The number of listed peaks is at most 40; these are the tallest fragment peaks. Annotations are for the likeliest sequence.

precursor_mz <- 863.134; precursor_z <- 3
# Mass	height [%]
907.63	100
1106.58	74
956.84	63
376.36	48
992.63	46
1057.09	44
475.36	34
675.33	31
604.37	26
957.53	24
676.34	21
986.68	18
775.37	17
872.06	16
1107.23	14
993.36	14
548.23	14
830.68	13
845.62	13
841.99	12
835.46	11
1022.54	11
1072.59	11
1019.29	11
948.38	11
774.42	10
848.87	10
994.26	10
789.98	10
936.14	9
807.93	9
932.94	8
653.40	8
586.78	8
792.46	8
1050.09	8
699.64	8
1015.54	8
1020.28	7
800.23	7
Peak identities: [(376.36, "y1"), (475.36, "y2"), (604.37, "y3"), (653.40, "b6"), (675.33, "y4"), (774.42, "y5"), (830.68, "y13-H2O++"), (845.62, "y6"), (872.06, "b15++"), (907.63, "b16++"), (956.84, "b17++"), (992.63, "b18++"), (1015.54, "y16-H2O++"), (1057.09, "b19++"), (1106.58, "b20++")]
Assignment: LSLEPLPC(cam)YQLELDAAVAEVK(tmt)
Match probability: 90%
Monoisotopic mass: 2586.3818 Da | Protein match: NudC domain-containing protein 1 (NUDCD1, Q96RS6) | Residues: 25-45 | Species: Homo sapiens | Residues the ladder does not order: L1-L6, P7-A15

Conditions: Biological source: Homo sapiens. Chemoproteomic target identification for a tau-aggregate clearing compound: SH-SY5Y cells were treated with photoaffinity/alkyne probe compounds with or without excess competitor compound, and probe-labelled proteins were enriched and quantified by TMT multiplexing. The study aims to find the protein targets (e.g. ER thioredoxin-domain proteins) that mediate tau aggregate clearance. Live SH-SY5Y cells treated with probe (5 µM) ± competitor (25 µM) 30 min; lysis, CuAAC click to biotin-azide, MeOH/CHCl3 precipitation, reduction/alkylation, streptavidin enrichment, on-bead trypsin digestion, TMT labelling, fractionation; Orbitrap Fusion Lumos. Recorded for this sample: strain: SH-SY5Y; material: cell lysate; extract: streptavidin enrichment of probe-labelled proteins. Cleavage enzyme: trypsin. The mass spectrometer used was Orbitrap Fusion Lumos, with CID as the fragmentation method. The fragment scans are low resolution (about ±0.5 m/z).